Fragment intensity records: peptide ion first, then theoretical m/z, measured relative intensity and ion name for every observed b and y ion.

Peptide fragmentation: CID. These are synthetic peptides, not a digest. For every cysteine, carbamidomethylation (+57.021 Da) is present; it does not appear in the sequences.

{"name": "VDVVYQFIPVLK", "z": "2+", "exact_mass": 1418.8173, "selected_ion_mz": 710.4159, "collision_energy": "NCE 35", "mz_values": [1273.7191, 1205.7292, 1160.6350, 1106.6609, 1061.5667, 1007.5924, 964.5139, 851.4298, 844.5291, 716.4705, 704.3614, 660.8817, 603.3683, 576.3028, 569.4021, 553.8340, 504.2999, 456.3181, 422.7682, 413.2395, 359.2653, 314.1711, 260.1969, 215.1026], "intensity_values": [7, 3, 7, 13, 4, 35, 77, 15, 23, 7, 1, 23, 21, 12, 23, 12, 5, 100, 1, 12, 3, 11, 3, 3], "annotation": ["b11", "y10", "b10", "y9", "b9", "y8", "b8", "b7", "y7", "y6", "b6", "y11(2+)", "y10(2+)", "b5", "y5", "y9(2+)", "y8(2+)", "y4", "y7(2+)", "b4", "y3", "b3", "y2", "b2"]}

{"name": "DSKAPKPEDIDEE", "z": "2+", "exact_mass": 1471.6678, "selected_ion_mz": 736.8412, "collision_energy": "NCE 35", "mz_values": [1325.6219, 1196.5793, 1142.5211, 1081.5524, 1071.4840, 974.4313, 968.4683, 853.4414, 846.3364, 679.3277, 663.3146, 635.8117, 627.3461, 620.2410, 598.7933, 571.7642, 541.2798, 536.2457, 505.2140, 499.2511, 487.7193, 484.7378, 427.2243, 402.1983, 392.1300, 331.1612, 314.1767, 277.1030], "intensity_values": [3, 32, 50, 41, 100, 5, 30, 16, 67, 61, 42, 15, 22, 5, 29, 4, 13, 1, 11, 3, 3, 4, 3, 42, 8, 8, 2, 7], "annotation": ["b12", "b11", "y10", "b10", "y9", "y8", "b9", "b8", "y7", "y12(2+)", "b12(2+)", "y11(2+)", "b6", "y5", "b11(2+)", "y10(2+)", "b10(2+)", "y9(2+)", "y4", "b5", "y8(2+)", "b9(2+)", "b8(2+)", "b4", "y3", "b3", "b6(2+)", "y2"]}

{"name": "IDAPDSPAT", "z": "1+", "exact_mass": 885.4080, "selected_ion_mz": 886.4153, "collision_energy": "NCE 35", "mz_values": [773.3312, 767.3570, 696.3199, 658.3043, 599.2672, 587.2672, 512.2351, 397.2082, 375.1874, 300.1554, 288.1554], "intensity_values": [2, 67, 6, 59, 54, 100, 2, 3, 9, 9, 6], "annotation": ["y8", "b8", "b7", "y7", "b6", "y6", "b5", "b4", "y4", "b3", "y3"]}

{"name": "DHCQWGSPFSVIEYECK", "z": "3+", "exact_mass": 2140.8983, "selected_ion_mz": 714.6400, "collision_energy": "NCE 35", "mz_values": [1301.5367, 1271.5977, 1202.4684, 1174.5449, 1115.4364, 1027.4764, 1013.9429, 998.4036, 945.4135, 940.4445, 918.3883, 871.3152, 853.8670, 841.3760, 801.3689, 784.2831, 772.3354, 728.2920, 727.2617, 708.3292, 707.8141, 679.8185, 651.2720, 636.3025, 601.7378, 599.2494, 587.7761, 558.2218, 541.1824, 514.2419, 484.6876, 470.7259, 436.1860, 421.1917, 413.1238, 392.6452, 307.1435], "intensity_values": [7, 5, 3, 3, 7, 12, 3, 36, 3, 14, 30, 32, 32, 100, 9, 5, 62, 72, 7, 4, 7, 8, 49, 70, 22, 55, 1, 15, 7, 5, 3, 4, 23, 11, 3, 3, 11], "annotation": ["b11", "y10", "b10", "y9", "b9", "y8", "y16(2+)", "b16(2+)", "y15(2+)", "y7", "b15(2+)", "b7", "b14(2+)", "y6", "y13(2+)", "b6", "b13(2+)", "y5", "b5", "y12(2+)", "b12(2+)", "y11(2+)", "b11(2+)", "y10(2+)", "b10(2+)", "y4", "y9(2+)", "b9(2+)", "b4", "y8(2+)", "b8(2+)", "y7(2+)", "y3", "y6(2+)", "b3", "b6(2+)", "y2"]}

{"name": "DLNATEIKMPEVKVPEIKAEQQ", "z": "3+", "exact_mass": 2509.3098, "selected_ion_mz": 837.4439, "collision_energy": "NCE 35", "mz_values": [1469.7668, 1341.6719, 1242.6035, 1182.6276, 1169.6525, 1141.6067, 1118.5983, 1084.5852, 1054.0770, 1049.0667, 1041.5575, 1018.5585, 1016.5081, 998.5428, 954.5110, 942.4891, 934.0215, 897.9689, 877.4795, 845.4363, 813.4320, 784.9213, 757.3727, 747.9117, 735.3871, 716.3937, 699.3854, 671.3396, 644.2886, 634.8641, 603.3097, 585.3299, 521.2824, 515.2460, 471.7482, 414.1983, 343.1612], "intensity_values": [2, 8, 8, 8, 2, 5, 6, 5, 1, 13, 14, 4, 8, 8, 2, 100, 7, 1, 6, 1, 9, 56, 5, 7, 3, 6, 1, 3, 3, 7, 4, 4, 3, 2, 4, 4, 3], "annotation": ["b13", "b12", "b11", "b21(2+)", "y10", "y20(2+)", "b20(2+)", "y19(2+)", "b19(2+)", "y18(2+)", "y9", "b18(2+)", "b9", "y17(2+)", "b17(2+)", "y8", "y16(2+)", "b16(2+)", "y15(2+)", "y7", "y14(2+)", "b14(2+)", "b7", "y13(2+)", "b13(2+)", "y6", "y12(2+)", "b12(2+)", "b6", "y11(2+)", "y5", "y10(2+)", "y9(2+)", "b5", "y8(2+)", "b4", "b3"]}

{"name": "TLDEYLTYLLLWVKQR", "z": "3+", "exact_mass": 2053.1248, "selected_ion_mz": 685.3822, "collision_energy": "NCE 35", "mz_values": [977.0458, 920.5038, 862.9904, 798.4691, 716.9374, 660.3953, 609.8715, 215.1390], "intensity_values": [2, 100, 8, 8, 7, 3, 2, 2], "annotation": ["y15(2+)", "y14(2+)", "y13(2+)", "y12(2+)", "y11(2+)", "y10(2+)", "y9(2+)", "b2"]}

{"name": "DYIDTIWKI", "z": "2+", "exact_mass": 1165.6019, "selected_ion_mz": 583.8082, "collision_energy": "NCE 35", "mz_values": [1035.5145, 907.4196, 888.5189, 775.4349, 721.3403, 660.4079, 608.2562, 559.3602, 526.2947, 518.2609, 507.2086, 446.2762, 444.7631, 392.1816, 280.1837, 279.0975, 260.1969], "intensity_values": [45, 48, 32, 30, 28, 5, 13, 11, 8, 100, 6, 16, 9, 14, 5, 27, 15], "annotation": ["b8", "b7", "y7", "y6", "b6", "y5", "b5", "y4", "y8(2+)", "b8(2+)", "b4", "y3", "y7(2+)", "b3", "y4(2+)", "b2", "y2"]}